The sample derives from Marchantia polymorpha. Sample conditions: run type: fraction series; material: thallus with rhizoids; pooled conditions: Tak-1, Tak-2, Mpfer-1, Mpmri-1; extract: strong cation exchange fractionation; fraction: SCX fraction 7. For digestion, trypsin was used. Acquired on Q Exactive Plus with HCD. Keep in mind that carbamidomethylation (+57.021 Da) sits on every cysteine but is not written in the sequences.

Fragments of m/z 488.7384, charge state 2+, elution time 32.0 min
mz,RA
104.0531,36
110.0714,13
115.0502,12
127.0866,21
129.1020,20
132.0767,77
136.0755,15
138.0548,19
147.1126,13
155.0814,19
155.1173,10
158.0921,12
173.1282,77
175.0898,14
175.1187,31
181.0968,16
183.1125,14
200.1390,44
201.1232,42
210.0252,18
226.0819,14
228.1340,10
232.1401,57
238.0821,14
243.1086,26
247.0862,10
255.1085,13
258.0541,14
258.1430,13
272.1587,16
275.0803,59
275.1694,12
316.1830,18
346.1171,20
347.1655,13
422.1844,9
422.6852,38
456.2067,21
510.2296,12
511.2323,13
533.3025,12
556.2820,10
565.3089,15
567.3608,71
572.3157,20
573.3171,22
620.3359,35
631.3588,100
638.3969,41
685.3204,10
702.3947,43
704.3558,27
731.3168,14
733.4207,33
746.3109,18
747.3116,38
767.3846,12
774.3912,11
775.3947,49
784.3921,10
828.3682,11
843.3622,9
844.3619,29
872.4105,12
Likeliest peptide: NCAPLM[+15.9949]VR
ID confidence: 0.90
Lower-ranked matches: -
Modifications: oxidation on M6 | Explained intensity: 29% | Cleavages seen: 3 of 7 | Precursor neutral mass: 975.462 Da | Order not fixed by the main ion series: N1-C2, P4-V7
Labelled peaks:
* 175.12 = y1
* 631.36 = y5
* 316.18 = y5²⁺
* 702.39 = y6
* 275.08 = b2
* 346.12 = b3
* 158.09 = y1-NH3
* 567.36 = y5-CH4SO
* 638.40 = y6-CH4SO
* 258.05 = b2-NH3
* 247.09 = a2
* 104.05 = M immonium